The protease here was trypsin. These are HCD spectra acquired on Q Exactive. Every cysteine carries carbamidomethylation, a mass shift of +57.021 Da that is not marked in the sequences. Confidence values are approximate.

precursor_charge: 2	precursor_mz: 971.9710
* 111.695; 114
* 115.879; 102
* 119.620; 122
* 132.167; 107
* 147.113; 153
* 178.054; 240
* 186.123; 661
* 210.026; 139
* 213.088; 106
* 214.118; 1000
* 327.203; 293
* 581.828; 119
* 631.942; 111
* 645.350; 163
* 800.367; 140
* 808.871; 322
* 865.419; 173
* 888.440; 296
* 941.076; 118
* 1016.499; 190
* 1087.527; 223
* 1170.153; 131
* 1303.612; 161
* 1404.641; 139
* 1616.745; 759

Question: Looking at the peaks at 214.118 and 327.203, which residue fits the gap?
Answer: Gap: 113.085 | Match: leucine or isoleucine (L/I) | Residue mass: 113.084

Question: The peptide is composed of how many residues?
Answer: 18 residues long.

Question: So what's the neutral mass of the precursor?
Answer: It is 1941.927 Da, since (m/z − 1.00728) × 2 gives that value.

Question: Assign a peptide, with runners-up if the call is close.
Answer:
  NVLPDTSEAQNENEGVVK (almost certain, 99%)

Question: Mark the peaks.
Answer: y(1)+ (147.11), y(6)+ (645.35), y(8)+ (888.44), y(9)+ (1016.50), y(10)+ (1087.53), y(12)+ (1303.61), y(13)+ (1404.64), y(15)+ (1616.75), y(15)++ (808.87), y(16)++ (865.42), b(2)+ (214.12), b(3)+ (327.20), y(15)-NH3++ (800.37), a(2)+ (186.12), internal-PD (213.09)